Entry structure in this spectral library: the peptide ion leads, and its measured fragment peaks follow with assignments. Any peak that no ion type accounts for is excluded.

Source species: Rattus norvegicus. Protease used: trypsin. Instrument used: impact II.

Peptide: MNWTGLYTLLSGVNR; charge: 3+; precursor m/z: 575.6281
218.093,0.081 [a2]
246.093,0.080 [b2]
247.105,0.080 [int. YT-H2O]
265.119,0.141 [int. YT]
378.199,0.081 [int. LYT]
404.169,0.068 [a3]
414.156,0.048 [b3-H2O]
432.165,0.153 [b3]
445.254,0.457 [y4]
515.252,0.199 [y5-NH3]
532.281,1.000 [y5]
645.368,0.440 [y6]
686.301,0.087 [b6-NH3]
758.450,0.230 [y7]
848.365,0.083 [b7-H2O]
859.492,0.110 [y8]
949.414,0.150 [b8-H2O]
967.432,0.080 [b8]
1063.480,0.086 [b9-NH3]
Confidence: confident